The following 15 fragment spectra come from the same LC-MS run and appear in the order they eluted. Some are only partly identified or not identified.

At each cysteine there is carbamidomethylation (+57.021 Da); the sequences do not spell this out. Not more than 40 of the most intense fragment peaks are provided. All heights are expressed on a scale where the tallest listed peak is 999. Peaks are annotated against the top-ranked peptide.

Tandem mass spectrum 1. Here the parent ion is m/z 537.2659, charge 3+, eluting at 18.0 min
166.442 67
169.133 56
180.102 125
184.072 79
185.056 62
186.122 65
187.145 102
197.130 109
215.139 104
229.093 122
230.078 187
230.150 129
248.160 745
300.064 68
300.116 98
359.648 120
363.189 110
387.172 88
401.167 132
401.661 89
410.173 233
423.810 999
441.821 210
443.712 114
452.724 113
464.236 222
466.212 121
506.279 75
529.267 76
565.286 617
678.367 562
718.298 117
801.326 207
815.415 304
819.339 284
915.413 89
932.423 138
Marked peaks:
248.160  y2
363.189  y3
464.236  y4
565.286  y5
678.367  y6
230.078  b2
718.298  b6
359.648  b6++
819.339  b7
410.173  b7++
932.423  b8
230.150  y2-H2O
801.326  b7-H2O
401.167  b7-H2O++
401.661  b7-NH3++
187.145  int(TI-CO)
197.130  int(TI-H2O)
215.139  int(TI)
Best candidate: N(+0.98)NVHHDTILTTDTK
Match confidence: 70%
Alternative assignments: NN(+0.98)VHHDTILTTDTK (prob. 30%)
Neutral mass: 1608.776 Da

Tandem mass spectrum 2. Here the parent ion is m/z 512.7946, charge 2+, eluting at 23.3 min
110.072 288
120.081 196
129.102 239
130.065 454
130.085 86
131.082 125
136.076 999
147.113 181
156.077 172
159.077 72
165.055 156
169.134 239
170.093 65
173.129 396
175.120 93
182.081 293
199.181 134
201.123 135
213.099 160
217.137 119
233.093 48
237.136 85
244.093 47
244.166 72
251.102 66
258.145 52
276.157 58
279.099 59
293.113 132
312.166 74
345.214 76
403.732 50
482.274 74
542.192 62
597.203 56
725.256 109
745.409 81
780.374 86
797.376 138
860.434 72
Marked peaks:
156.077  y1
213.099  y2
312.166  y3
482.274  y5
201.123  b2
403.732  y8-H2O++
173.129  a2
110.072  Imm-H
Best candidate: TVQTIAVVGH
Match confidence: 80%
Neutral mass: 1023.575 Da

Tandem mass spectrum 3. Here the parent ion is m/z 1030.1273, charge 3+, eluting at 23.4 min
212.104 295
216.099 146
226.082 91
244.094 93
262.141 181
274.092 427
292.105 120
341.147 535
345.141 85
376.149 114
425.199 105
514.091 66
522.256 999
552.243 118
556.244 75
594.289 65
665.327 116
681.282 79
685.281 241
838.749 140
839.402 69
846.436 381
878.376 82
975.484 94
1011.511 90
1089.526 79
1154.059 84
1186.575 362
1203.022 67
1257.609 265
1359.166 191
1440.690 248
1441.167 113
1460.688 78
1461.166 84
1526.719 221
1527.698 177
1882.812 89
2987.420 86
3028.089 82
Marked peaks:
262.141  y2
425.199  y3
522.256  y4
846.436  y7
975.484  y8
1089.526  y9
1186.575  y10
1526.719  y13
216.099  b2
345.141  b3
556.244  b5
685.281  b6
878.376  b8-H2O
212.104  int(PN)
226.082  int(NE-H2O)
244.094  int(NE)
341.147  int(NEP)
376.149  int(PYD)
552.243  int(PNEPN)
665.327  int(PNEPNI)
681.282  int(PNEPNE)
Best candidate: TNEPNEPNGPNGPNEPNEPNEPNIPYDK isolated at M+1
Match confidence: 75%
Alternative assignments: TNEPNEPNGPN(+0.98)GPNEPNEPNEPNIPYDK (prob. 5%)
Neutral mass: 3087.360 Da (M+1 peak)

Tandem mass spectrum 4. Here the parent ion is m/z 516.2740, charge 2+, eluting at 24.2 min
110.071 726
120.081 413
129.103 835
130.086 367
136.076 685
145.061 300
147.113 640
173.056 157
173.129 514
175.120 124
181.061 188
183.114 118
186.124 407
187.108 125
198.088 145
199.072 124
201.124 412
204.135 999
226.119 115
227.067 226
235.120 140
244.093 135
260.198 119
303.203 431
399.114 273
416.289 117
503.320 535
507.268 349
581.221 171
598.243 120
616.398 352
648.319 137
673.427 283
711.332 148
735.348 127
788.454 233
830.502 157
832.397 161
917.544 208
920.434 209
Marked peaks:
147.113  y1
204.135  y2
303.203  y3
416.289  y4
503.320  y5
616.398  y6
673.427  y7
788.454  y8
244.093  b2
129.103  y1-H2O
130.086  y1-NH3
186.124  y2-H2O
187.108  y2-NH3
227.067  b2-NH3
399.114  b4-NH3
598.243  b6-H2O
711.332  b7-H2O
507.268  precursor-H2O++
145.061  int(N(+0.98)G-CO)
173.056  int(N(+0.98)G)
173.129  int(LS-CO)
183.114  int(LS-H2O)
201.124  int(LS)
Best candidate: QDN(+0.98)GLSLVGK
Match confidence: 99%
Modifications: deamidation on N3; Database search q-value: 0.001; Neutral mass: 1030.533 Da

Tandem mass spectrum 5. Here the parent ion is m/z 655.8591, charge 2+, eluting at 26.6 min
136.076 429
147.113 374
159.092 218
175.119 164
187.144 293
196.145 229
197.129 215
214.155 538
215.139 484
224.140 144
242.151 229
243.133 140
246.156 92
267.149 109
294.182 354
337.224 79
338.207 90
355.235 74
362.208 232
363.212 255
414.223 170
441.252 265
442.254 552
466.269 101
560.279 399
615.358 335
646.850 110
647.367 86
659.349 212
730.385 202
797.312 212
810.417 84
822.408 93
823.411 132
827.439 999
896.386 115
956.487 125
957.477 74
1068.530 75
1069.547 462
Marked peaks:
175.119  y1
615.358  y5
730.385  y6
827.439  y7
414.223  y7++
956.487  y8
242.151  b2
355.235  b3
810.417  y7-NH3
224.140  b2-H2O
337.224  b3-H2O
338.207  b3-NH3
466.269  b4-H2O
214.155  a2
646.850  precursor-H2O++
215.139  int(LE-CO)
243.133  int(LE)
Best candidate: QILEPN(+0.98)NVNLR
Match confidence: 95%
Modifications: deamidation on N6; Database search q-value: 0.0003; Neutral mass: 1309.704 Da

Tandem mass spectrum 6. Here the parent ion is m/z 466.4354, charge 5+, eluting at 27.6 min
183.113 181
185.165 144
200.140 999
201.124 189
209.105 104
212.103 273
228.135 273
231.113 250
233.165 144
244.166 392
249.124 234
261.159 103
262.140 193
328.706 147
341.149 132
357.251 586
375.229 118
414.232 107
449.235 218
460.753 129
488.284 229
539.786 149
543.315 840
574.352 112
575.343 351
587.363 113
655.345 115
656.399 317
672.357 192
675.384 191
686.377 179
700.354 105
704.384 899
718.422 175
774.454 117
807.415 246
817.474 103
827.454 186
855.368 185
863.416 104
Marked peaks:
807.415  y7
460.753  y8++
539.786  y10++
855.368  b8
Best candidate: AVAHVDDM(+15.99)PNALSALSDLHAHK
Match confidence: 55%
Neutral mass: 2327.141 Da

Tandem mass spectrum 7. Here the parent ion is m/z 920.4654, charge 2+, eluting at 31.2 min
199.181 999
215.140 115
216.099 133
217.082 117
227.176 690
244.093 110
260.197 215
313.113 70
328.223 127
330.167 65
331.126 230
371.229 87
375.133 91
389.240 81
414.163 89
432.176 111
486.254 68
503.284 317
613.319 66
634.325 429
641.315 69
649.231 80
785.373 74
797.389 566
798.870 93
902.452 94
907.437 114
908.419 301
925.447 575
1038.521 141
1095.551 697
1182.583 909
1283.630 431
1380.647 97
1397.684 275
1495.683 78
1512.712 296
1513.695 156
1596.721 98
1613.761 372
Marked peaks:
260.197  y2
389.240  y3
503.284  y4
634.325  y5
797.389  y6
925.447  y7
1038.521  y8
1095.551  y9
1182.583  y10
1283.630  y11
1397.684  y12
1512.712  y13
1613.761  y14
227.176  b2
328.223  b3
371.229  y3-H2O
486.254  y4-NH3
907.437  y7-H2O
908.419  y7-NH3
1380.647  y12-NH3
1495.683  y13-NH3
1596.721  y14-NH3
798.870  y14-NH3++
641.315  b6-NH3
785.373  b8-NH3
199.181  a2
215.140  int(LT)
216.099  int(NT)
217.082  int(TD)
244.093  int(NE)
313.113  int(TDN-H2O)
330.167  int(LTD)
331.126  int(TDN)
375.133  int(MNE)
432.176  int(TDNT)
Best candidate: LLTDNTSGIQYMNEIK
Match confidence: 99%
Modifications: none; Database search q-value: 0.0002; Neutral mass: 1838.916 Da

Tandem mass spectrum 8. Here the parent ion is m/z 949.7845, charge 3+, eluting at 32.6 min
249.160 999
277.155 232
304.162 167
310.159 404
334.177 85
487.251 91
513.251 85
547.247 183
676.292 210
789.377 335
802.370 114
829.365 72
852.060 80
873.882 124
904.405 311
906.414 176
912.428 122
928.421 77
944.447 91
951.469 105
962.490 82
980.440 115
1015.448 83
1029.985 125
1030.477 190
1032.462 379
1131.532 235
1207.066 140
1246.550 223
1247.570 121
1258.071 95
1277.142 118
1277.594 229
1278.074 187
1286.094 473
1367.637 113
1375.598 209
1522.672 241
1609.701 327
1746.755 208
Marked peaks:
304.162  y2
547.247  y4
676.292  y5
789.377  y6
904.405  y7
1032.462  y8
1131.532  y9
1246.550  y10
1375.598  y11
1522.672  y12
1609.701  y13
1746.755  y14
873.882  y14++
980.440  y16++
1207.066  y18++
1286.094  y20++
1367.637  y21++
277.155  b2
334.177  b3
1029.985  b16++
1277.594  y20-NH3++
249.160  a2
513.251  int(GTK(+226.08))
1030.477  b16++ isotope
Best candidate: IYGTK(+226.08)VNVHSFEDVQDLENEER
Match confidence: 90%
Modifications: biotinylation on K5; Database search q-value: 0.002; Neutral mass: 2846.332 Da

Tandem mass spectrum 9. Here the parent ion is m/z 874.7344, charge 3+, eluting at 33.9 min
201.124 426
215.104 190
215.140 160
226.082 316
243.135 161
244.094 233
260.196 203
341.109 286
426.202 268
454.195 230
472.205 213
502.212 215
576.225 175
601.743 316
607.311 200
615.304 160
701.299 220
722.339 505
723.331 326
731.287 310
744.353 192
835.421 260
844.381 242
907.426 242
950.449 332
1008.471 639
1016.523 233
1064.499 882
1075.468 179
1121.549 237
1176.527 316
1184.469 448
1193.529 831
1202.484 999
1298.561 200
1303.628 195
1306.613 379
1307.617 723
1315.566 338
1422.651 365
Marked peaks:
260.196  y2
607.311  y5
722.339  y6
835.421  y7
950.449  y8
1064.499  y9
1193.529  y10
1306.613  y11
244.094  b2
472.205  b4
1202.484  b10
601.743  b10++
1315.566  b11
226.082  b2-H2O
341.109  b3-H2O
454.195  b4-H2O
1184.469  b10-H2O
215.140  int(LE-CO)
243.135  int(LE)
502.212  int(DKEE)
1307.617  y11 isotope
Best candidate: ENDINDKEEDILENDIDSEMLK isolated at M+1
Match confidence: 99%
Modifications: none; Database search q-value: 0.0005; Neutral mass: 2621.181 Da (M+1 peak)

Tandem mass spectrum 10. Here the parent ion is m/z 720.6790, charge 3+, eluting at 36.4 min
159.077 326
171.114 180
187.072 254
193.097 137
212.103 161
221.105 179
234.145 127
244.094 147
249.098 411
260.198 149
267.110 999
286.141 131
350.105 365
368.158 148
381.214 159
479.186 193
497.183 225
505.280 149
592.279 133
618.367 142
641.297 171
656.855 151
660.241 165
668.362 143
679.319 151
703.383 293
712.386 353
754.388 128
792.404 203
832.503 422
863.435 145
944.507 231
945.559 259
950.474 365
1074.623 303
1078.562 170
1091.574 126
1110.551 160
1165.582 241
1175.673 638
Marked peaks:
641.297  y5
754.388  y6
1110.551  y9
187.072  b2
244.094  b3
950.474  y16-NH3++
159.077  a2
Best candidate: N(+0.98)AGYNTTDVLNELINEHNK
Match confidence: 80%
Neutral mass: 2159.015 Da

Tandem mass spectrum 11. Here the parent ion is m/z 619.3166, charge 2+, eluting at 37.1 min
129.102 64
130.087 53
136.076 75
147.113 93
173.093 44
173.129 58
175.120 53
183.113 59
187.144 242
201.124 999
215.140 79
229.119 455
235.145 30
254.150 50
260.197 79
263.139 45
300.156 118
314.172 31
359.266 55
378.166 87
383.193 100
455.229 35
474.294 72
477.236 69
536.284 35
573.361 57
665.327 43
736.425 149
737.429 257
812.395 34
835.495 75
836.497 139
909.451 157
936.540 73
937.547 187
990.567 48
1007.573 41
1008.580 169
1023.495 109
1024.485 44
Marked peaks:
175.120  y1
536.284  y4
665.327  y5
812.395  y6
909.451  y7
455.229  y7++
1023.495  y8
215.140  b2
187.144  a2
Best candidate: TINPFEFVDR
Match confidence: 95%
Modifications: none; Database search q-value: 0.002; Neutral mass: 1236.619 Da

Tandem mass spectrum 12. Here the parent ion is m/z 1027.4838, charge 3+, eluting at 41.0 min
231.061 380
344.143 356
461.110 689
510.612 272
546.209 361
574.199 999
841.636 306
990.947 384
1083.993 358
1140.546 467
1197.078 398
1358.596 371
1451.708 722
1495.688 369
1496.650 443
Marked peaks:
1358.596  y11
1495.688  y12
990.947  y17++
1083.993  y19++
1140.546  y20++
1197.078  y21++
231.061  b2
461.110  b4
574.199  b5
344.143  int(DDL)
Best candidate: DDDDLIILSVN(+0.98)GVDVHNNSCLSEYLMK isolated at M+1
Match confidence: 65%
Alternative assignments: DDDDLIILSVNGVDVHN(+0.98)NSCLSEYLMK isolated at M+1 (prob. 15%); DDDDLIILSVNGVDVHNN(+0.98)SCLSEYLMK isolated at M+1 (prob. 10%)
Neutral mass: 3079.430 Da (M+1 peak)

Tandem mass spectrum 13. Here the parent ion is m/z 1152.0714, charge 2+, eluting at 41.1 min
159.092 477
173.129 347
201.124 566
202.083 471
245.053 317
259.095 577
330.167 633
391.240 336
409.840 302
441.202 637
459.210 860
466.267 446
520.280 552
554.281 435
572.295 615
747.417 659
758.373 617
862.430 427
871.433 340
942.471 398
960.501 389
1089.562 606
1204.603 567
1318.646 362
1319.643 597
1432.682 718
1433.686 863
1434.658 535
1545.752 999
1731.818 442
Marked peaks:
391.240  y3
520.280  y4
747.417  y6
862.430  y7
1089.562  y9
1204.603  y10
1318.646  y11
1432.682  y12
1545.752  y13
1731.818  y14
201.124  b2
330.167  b3
459.210  b4
572.295  b5
758.373  b6
441.202  b4-H2O
554.281  b5-H2O
173.129  a2
259.095  int(EE)
159.092  Imm-W
1433.686  y12 isotope
Best candidate: SLEELWLNNN(+0.98)NIDNLEMIK
Match confidence: 90%
Modifications: deamidation on N10; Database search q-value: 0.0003; Neutral mass: 2302.128 Da

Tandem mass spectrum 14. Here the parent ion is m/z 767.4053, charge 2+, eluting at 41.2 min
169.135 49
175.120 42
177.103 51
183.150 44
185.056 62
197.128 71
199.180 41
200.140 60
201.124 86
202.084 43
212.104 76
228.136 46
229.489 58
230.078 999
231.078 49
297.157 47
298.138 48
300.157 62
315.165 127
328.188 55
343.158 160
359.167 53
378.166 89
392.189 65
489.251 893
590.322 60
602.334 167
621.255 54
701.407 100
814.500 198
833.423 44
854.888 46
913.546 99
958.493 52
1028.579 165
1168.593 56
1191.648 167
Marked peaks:
392.189  y4
489.251  y5
602.334  y6
701.407  y7
814.500  y8
913.546  y9
1028.579  y10
1191.648  y11
230.078  b2
343.158  b3
621.255  b5
202.084  a2
315.165  a3
200.140  int(NI-CO)
212.104  int(PGG)
228.136  int(NI)
328.188  int(DVL)
378.166  int(YDV)
231.078  b2 isotope
Best candidate: N(+0.98)NIYDVLVIPGGMK
Match confidence: 50%
Alternative assignments: NN(+0.98)IYDVLVIPGGMK (prob. 45%)
Neutral mass: 1532.796 Da

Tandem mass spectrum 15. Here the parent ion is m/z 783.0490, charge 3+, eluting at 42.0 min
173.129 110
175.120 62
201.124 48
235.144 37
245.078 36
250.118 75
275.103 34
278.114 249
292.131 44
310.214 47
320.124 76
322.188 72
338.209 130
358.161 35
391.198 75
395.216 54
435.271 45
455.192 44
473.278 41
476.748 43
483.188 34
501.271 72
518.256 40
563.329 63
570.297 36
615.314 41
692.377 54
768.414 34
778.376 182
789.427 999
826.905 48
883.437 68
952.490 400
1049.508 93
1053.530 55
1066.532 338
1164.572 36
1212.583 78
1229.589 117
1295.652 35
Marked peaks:
518.256  y4
768.414  y6
883.437  y7
1053.530  y9
1295.652  y11
826.905  y14++
320.124  b3
483.188  b4
1164.572  y10-NH3
292.131  a3
455.192  a4
Best candidate: N(+0.98)GFYVLDELNQGLDHINEQK
Match confidence: 90%
Modifications: deamidation on N1; Neutral mass: 2346.125 Da

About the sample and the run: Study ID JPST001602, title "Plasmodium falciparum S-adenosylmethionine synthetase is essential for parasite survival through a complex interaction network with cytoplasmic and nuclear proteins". Experimental condition: organism: Plasmodium falciparum; strain: NF54; extract: streptavidin pull-down of biotinylated proteins; method: nanoLC-MS/MS Orbitrap Exploris 480 DDA positive mode. The digest was prepared with trypsin. Ion dissociation was performed by HCD.